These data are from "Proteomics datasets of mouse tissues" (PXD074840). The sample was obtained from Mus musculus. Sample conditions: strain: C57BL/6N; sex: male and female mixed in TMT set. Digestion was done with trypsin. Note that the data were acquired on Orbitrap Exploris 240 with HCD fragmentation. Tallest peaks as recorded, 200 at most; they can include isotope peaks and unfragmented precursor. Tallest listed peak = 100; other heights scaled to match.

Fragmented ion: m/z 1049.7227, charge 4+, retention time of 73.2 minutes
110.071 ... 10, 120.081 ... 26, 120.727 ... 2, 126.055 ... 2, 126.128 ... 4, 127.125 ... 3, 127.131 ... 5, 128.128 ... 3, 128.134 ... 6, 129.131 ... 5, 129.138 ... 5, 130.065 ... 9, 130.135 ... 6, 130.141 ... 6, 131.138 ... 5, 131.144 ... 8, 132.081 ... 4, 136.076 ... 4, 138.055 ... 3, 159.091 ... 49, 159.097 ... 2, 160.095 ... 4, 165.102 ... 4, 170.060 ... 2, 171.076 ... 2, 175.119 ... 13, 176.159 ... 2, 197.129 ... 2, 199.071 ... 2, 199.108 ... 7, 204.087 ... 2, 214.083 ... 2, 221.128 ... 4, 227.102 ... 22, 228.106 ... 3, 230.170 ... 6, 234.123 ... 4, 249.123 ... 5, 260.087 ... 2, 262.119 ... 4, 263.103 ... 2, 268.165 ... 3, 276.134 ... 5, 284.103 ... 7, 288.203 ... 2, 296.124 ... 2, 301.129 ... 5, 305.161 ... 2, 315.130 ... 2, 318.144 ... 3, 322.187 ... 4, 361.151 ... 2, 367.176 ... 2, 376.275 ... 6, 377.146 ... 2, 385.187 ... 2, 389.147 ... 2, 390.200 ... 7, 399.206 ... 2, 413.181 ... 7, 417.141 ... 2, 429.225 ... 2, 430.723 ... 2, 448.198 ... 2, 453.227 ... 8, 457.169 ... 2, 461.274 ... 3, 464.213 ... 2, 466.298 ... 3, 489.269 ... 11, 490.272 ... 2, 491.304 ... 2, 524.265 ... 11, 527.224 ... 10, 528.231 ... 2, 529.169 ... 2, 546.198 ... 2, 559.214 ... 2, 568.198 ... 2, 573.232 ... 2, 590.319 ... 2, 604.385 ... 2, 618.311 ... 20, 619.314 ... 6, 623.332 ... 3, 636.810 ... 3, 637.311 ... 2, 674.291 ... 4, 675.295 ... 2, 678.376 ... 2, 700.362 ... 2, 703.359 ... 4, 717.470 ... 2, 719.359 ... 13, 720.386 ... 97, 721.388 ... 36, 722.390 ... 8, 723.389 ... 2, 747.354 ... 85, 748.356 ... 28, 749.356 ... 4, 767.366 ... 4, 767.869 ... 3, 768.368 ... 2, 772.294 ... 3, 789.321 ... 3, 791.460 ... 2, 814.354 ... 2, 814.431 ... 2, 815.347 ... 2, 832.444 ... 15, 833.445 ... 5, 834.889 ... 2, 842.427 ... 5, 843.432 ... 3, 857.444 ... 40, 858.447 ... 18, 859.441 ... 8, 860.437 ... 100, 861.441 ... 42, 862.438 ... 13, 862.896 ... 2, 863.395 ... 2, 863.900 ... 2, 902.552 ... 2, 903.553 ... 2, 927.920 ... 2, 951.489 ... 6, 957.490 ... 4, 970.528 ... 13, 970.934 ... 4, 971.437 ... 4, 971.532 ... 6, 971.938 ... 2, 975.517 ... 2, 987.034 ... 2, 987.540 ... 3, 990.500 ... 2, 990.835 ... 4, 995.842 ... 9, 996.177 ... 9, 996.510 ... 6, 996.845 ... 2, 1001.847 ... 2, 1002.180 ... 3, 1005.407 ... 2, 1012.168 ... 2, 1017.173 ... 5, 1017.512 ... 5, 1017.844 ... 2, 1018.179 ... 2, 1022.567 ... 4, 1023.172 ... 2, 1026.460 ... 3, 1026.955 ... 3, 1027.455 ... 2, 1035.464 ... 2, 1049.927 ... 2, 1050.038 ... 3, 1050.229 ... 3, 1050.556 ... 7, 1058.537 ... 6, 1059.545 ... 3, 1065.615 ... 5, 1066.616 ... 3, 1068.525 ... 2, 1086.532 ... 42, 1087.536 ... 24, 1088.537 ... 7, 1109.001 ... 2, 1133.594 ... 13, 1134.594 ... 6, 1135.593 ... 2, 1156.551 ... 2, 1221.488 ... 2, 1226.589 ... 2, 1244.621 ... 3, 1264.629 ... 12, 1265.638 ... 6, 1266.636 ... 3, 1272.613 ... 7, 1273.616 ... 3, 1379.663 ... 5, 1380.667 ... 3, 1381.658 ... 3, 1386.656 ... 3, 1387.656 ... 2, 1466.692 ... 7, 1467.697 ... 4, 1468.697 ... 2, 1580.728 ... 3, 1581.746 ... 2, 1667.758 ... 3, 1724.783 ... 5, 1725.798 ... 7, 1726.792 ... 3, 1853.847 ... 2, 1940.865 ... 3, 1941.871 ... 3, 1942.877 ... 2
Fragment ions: 110.071 imm. H; 120.081 imm. F; 126.128 reporter ion; 127.125 reporter ion; 127.131 reporter ion; 128.128 reporter ion; 128.134 reporter ion; 129.131 reporter ion; 129.138 reporter ion; 130.135 reporter ion; 130.141 reporter ion; 131.138 reporter ion; 131.144 reporter ion; 136.076 imm. Y; 159.091 imm. W; 160.095 imm. W iso1; 175.119 y1; 197.129 internal PV; 199.108 internal PE-CO; 221.128 internal TF-CO; 227.102 internal PE; 228.106 internal PE iso1; 230.170 tag ion; 234.123 internal NF-CO; 249.123 internal TF; 260.087 internal DGS; 262.119 internal NF; 263.103 internal FD; 268.165 internal PVA; 276.134 internal FQ; 301.129 internal WN; 305.161 y2-NH3; 322.187 y2; 377.146 internal NFD; 390.200 b1; 399.206 internal PVAM; 413.181 internal PEW; 429.225 y7++; 448.198 internal WNF; 453.227 y3; 461.274 a2; 464.213 internal STFQ; 489.269 b2; 490.272 b2 iso1; 524.265 y4; 527.224 internal PEWN; 528.231 internal PEWN iso1; 590.319 a3; 618.311 b3; 619.314 b3 iso1; 623.332 y5; 674.291 internal PEWNF; 675.295 internal PEWNF iso1; 703.359 y6-NH3; 719.359 a4; 720.386 y6; 721.388 y6 iso1; 722.390 y6 iso2; 723.389 y6 iso3; 747.354 b4; 748.356 b4 iso1; 749.356 b4 iso2; 789.321 internal PEWNFD; 832.444 a5; 833.445 a5 iso1; 842.427 b5-H2O; 843.432 b5-H2O iso1; 857.444 y7; 858.447 y7 iso1; 860.437 b5; 861.441 b5 iso1; 862.438 b5 iso2; 862.896 y15++; 863.395 y15++ iso1; 863.900 y15++ iso2; 957.490 b6; 970.528 y8; 970.934 y17++; 971.437 y17++ iso1; 971.532 y8 iso1; 971.938 y17++ iso2; 1026.460 y18-NH3++; 1026.955 y18-NH3++ iso1; 1027.455 y18-NH3++ iso2; 1058.537 a7; 1059.545 a7 iso1; 1068.525 b7-H2O; 1086.532 b7; 1087.536 b7 iso1; 1088.537 b7 iso2; 1133.594 y9; 1134.594 y9 iso1; 1135.593 y9 iso2; 1244.621 a8; 1264.629 y10; 1265.638 y10 iso1; 1266.636 y10 iso2; 1272.613 b8; 1273.616 b8 iso1; 1379.663 y11; 1380.667 y11 iso1; 1381.658 y11 iso2; 1386.656 b9; 1387.656 b9 iso1; 1466.692 y12; 1467.697 y12 iso1; 1468.697 y12 iso2; 1580.728 y13; 1667.758 y14; 1724.783 y15; 1725.798 y15 iso1; 1726.792 y15 iso2; 1940.865 y17; 1941.871 y17 iso1; 1942.877 y17 iso2
Sequence: [+229.1629]-C[+57.0215]VEELPEWNFDGSSTFQSEGSNSDMYLHPVAMFR, 99%
PTMs: a TMT 6/10/11-plex tag on the N-terminus and carbamidomethylation on C1 | Monoisotopic mass: 4194.8601 Da | Precursor mass error: +0.4 ppm | Intensity explained: 82% | Backbone bonds with an ion: 25 of 33 | Neutral mass: 4194.862 Da | Stretches of unproven order: F10-Q17, S18-E19